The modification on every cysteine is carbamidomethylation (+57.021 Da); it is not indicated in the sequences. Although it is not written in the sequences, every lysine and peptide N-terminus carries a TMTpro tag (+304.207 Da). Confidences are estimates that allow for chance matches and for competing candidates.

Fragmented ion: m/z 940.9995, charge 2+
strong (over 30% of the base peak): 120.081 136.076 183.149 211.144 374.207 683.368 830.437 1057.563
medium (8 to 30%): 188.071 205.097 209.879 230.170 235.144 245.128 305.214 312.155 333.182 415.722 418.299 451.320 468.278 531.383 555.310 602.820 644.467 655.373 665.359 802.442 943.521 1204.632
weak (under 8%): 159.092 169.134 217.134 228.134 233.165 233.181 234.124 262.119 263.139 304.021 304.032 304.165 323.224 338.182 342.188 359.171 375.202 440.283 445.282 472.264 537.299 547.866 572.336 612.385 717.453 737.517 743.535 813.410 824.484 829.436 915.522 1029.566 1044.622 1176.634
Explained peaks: 205.097 y1 +W; 304.165 y2 +V; 468.278 b1 +Y; 555.310 b2 +S; 683.368 b3 +Q; 830.437 b4 +F; 943.521 b5 +I; 1057.563 b6 +N; 1204.632 b7 +F; 537.299 b2-H2O; 665.359 b3-H2O; 813.410 b4-NH3; 440.283 a1; 655.373 a3; 802.442 a4; 915.522 a5; 1029.566 a6; 1176.634 a7; 183.149 PI-CO internal; 211.144 PI internal; 217.134 FP-CO internal; 228.134 IN internal; 234.124 NF-CO internal; 235.144 YV-CO internal; 245.128 FP internal; 262.119 NF internal; 263.139 YV internal; 359.171 NFP internal; 374.207 PIY internal; 375.202 FIN internal; 120.081 imm F; 136.076 imm Y; 159.092 imm W; 305.214 tag ion
Suggested sequence: YSQFINFPIYVW
Estimated probability: 99%
Competing matches: -
Molecular formula: C89[13C]7H130N16[15N]2O21 | Monoisotopic mass: 1879.9833 Da | Share of listed intensity explained: 75% | Bond coverage: 9 of 11 | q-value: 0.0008 | Protein match: Endoplasmin (Hsp90b1, Q66HD0) | Location: 271-282 | Protein's organism: Rattus norvegicus | Measured neutral mass: 1879.984 Da | Termini: one end was not made by the enzyme

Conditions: Organism of origin: Rattus norvegicus. Sample conditions: strain: Wistar (RjHan:WI), male; material: liver; fraction: 1. Cleavage enzyme: trypsin. Instrument = Q Exactive HF; fragmentation = HCD.